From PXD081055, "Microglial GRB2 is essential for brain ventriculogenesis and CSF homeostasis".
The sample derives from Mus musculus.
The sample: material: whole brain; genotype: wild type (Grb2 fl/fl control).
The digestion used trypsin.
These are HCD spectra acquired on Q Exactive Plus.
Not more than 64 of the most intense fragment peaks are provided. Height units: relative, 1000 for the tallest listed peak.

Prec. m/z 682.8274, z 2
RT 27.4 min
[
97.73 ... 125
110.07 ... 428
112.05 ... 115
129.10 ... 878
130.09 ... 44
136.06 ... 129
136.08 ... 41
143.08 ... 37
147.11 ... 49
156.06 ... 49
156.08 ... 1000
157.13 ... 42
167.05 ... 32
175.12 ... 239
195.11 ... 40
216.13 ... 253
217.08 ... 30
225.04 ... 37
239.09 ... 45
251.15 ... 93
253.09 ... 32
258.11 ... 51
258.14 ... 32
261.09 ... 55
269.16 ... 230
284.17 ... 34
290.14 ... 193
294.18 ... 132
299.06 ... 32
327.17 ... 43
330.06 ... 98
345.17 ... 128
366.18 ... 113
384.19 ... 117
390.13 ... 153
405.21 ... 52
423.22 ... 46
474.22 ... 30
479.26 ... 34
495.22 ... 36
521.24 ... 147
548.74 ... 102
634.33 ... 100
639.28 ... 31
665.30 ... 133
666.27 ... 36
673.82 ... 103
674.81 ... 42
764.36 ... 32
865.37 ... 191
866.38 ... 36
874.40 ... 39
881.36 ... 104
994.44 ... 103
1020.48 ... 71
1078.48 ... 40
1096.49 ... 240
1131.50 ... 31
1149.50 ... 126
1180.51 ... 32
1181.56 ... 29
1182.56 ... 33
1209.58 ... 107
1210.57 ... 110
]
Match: SKEEQELHDIH
Est. probability: 99%
Not ruled out: n/a
Modifications: none
Molecular formula: C57H89N17O22
Theoretical neutral mass: 1363.6368 Da
Bond coverage: 8 of 10
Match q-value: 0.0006
From protein: Neuronal membrane glycoprotein M6-a (Gpm6a, P35802)
Protein positions: 256-266
Neutral mass: 1363.640 Da
Termini: one end was not made by the enzyme
Ion assignments:
- 110.07: imm(H)
- 156.08: y1+
- 216.13: b2+
- 251.15: y2-H2O+
- 253.09: int HD
- 258.11: int EQ
- 258.14: int KE
- 269.16: y2+
- 327.17: b3-H2O+
- 345.17: b3+
- 366.18: y3-H2O+
- 384.19: y3+
- 474.22: b4+
- 479.26: int LHDI
- 495.22: int ELHD
- 521.24: y4+
- 548.74: b9++
- 634.33: y5+
- 673.82: parent-H2O++
- 874.40: y7-NH3+
- 1020.48: y8+
- 1078.48: b9-H2O+
- 1096.49: b9+
- 1131.50: y9-H2O+
- 1149.50: y9+
- 1209.58: b10+